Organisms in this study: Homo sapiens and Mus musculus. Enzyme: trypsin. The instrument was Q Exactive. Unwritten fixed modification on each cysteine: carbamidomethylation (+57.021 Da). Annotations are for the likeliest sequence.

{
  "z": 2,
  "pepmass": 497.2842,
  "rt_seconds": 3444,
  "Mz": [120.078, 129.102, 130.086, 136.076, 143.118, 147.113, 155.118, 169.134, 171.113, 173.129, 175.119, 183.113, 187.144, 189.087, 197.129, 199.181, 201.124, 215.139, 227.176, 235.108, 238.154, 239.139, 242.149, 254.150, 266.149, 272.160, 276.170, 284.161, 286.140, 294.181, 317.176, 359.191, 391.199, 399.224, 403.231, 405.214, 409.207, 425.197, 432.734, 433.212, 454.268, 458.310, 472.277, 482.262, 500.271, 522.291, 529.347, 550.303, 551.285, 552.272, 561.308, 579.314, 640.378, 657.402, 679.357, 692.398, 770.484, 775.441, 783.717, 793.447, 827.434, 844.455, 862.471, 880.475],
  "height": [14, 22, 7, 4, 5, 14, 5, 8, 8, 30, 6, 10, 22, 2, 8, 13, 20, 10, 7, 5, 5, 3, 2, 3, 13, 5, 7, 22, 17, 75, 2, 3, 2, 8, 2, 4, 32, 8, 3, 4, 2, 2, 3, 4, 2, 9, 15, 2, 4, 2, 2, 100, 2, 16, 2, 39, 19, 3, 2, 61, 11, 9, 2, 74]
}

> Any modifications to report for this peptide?
No.

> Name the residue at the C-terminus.
Residue: lysine (K).

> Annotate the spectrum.
y1+ +K: 147.113
y2+ +F: 294.181
y3+ +D: 409.207
y4+ +I: 522.291
y5+ +G: 579.314
y6+ +I: 692.398
y7+ +T: 793.447
y8+ +S: 880.475
b2+ +IS: 201.124
b5+ +TIG: 472.277
y1-H2O+: 129.102
y1-NH3+: 130.086
y2-H2O+: 276.170
y3-H2O+: 391.199
y5-H2O+: 561.308
y7-H2O+: 775.441
y8-H2O+: 862.471
b2-H2O+: 183.113
b3-H2O+: 284.161
b5-H2O+: 454.268
a2+: 173.129
internal-IG-CO: 143.118
internal-IG: 171.113
internal-TI-CO: 187.144
internal-ST: 189.087
internal-TI-H2O: 197.129
internal-TI: 215.139
internal-TIG-H2O: 254.150
internal-TIG: 272.160
internal-GID: 286.140
internal-STIG: 359.191
internal-IGID: 399.224
internal-GIDF: 433.212

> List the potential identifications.
1. ISTIGIDFK - 0.99

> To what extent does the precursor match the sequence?
The calculated m/z comes out at 497.2844, for an error of -0.4 ppm.